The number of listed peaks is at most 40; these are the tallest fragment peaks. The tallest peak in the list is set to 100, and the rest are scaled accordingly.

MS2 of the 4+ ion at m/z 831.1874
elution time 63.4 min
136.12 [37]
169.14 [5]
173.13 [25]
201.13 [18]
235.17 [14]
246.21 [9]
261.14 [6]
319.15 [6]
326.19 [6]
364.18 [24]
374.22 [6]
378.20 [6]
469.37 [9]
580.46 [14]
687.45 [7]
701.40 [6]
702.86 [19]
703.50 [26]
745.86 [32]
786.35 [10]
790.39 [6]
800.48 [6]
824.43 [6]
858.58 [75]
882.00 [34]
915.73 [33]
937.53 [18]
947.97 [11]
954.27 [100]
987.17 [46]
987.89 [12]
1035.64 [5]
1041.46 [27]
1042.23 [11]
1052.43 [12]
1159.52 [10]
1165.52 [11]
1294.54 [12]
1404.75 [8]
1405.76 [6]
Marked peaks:
mz,ion
246.21,y2 +AR
687.45,y6
800.48,y7 +L
937.53,y8 +H
469.37,y8++
1404.75,y12
702.86,y12++
824.43,y14++ +IE
858.58,y22+++
915.73,y24+++ +TA
954.27,y25+++ +D
987.17,y26+++ +V
1041.46,y27+++ +Y
201.13,b2 +SL
364.18,b3 +Y
947.97,y25-H2O+++
173.13,a2
136.12,imm. Y
1405.76,y12 isotope
What it could be:
* SLYVDTAPMRGQIQDIEPEQIHLAIKEAR [0.90]
PTMs: none | Elemental formula: C145H237N41O46S | Explained intensity: 66% | Cleavages seen: 11 of 28 | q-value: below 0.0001 | Precursor neutral mass: 3320.720 Da

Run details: The digesting enzyme was trypsin. Precursors were fragmented using HCD; instrument: Orbitrap Fusion. Low-resolution MS/MS; allow 0.5 m/z on fragment masses.